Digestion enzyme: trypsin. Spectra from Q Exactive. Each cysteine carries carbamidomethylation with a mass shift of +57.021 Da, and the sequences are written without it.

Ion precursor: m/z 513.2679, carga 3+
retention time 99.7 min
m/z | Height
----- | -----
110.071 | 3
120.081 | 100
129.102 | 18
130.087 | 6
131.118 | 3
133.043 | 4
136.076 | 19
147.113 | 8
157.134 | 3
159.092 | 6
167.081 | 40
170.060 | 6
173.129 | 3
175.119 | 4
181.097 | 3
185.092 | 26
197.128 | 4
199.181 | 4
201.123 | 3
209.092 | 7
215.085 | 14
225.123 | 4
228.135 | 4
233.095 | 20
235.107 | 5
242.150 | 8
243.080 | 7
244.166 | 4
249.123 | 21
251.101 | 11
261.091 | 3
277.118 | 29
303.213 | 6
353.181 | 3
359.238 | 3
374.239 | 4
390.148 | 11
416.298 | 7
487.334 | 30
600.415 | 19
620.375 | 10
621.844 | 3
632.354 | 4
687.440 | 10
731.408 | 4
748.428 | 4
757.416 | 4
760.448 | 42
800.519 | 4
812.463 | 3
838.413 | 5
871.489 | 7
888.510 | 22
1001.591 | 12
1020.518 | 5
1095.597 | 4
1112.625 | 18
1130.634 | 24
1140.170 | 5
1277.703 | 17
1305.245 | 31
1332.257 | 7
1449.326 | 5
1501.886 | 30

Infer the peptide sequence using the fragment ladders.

The precursor ion (m/z 513.2679, charge 3+) has a neutral mass of 1536.782 Da.

With water plus a proton (19.018) as the starting point, the y ladder from the C-terminus reads:
y1 147.113: +128.095 = K
y2 303.213: +156.100 = R
y3 416.298: +113.085 = L/I
y4 487.334: +71.036 = A
y5 600.415: +113.081 = L/I
y6 760.448: +160.033 = C(+57.02)
y7 888.510: +128.062 = Q
y8 1001.591: +113.081 = L/I
y9 1130.634: +129.043 = E
y10 1277.703: +147.069 = F
The whole peptide (MH+) lies 260.09 above the last y ion, matching a gap, perhaps E + M

From these steps alone: <260.09>FELQCLALRK. L stands for leucine or isoleucine, which have the same mass.

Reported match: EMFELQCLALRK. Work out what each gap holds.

260.09 = EM (calculated 260.083)
Total: 1536.779 Da calculated, 1536.782 Da from the precursor.

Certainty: 0.99
Identified fragments:
y1: 147.113
y2: 303.213
y3: 416.298
y4: 487.334
y5: 600.415
y6: 760.448
y7: 888.510
y8: 1001.591
y9: 1130.634
y10: 1277.703
b2: 261.091
y1-H2O: 129.102
y1-NH3: 130.087
y7-NH3: 871.489
y9-H2O: 1112.625
b2-H2O: 243.080
b3-H2O: 390.148
a2: 233.095
int. LQ: 242.150
int. FE-CO: 249.123
int. FE: 277.118
imm F: 120.081
imm C(cam): 133.043